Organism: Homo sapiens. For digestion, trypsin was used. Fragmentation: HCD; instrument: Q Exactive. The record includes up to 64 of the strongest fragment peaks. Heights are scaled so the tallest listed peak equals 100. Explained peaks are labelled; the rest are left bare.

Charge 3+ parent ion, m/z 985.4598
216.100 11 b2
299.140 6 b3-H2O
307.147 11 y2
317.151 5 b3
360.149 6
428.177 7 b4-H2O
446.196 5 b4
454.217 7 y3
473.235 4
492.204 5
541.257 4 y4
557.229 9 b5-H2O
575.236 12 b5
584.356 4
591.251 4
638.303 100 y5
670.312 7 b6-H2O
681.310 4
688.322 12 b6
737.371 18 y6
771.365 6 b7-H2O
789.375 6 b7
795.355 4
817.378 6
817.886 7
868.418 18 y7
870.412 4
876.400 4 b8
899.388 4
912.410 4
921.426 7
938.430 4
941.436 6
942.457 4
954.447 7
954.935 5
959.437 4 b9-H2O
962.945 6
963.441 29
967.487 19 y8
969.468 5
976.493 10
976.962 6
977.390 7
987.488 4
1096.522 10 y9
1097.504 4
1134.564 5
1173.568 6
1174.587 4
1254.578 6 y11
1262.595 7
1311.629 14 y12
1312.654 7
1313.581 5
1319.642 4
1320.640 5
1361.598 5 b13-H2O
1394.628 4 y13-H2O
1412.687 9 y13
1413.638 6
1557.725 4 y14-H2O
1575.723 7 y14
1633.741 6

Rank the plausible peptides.
SQTEEITSTTDSVYTGGTEVMVPSFC[Carbamidomethyl]K
How sure: 0.99

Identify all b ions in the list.
b2, b3, b4, b5, b6, b7 and b8.

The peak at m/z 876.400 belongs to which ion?
m/z 876.400, ion b8, the first 8 residues (SQTEEITS), charge 1+.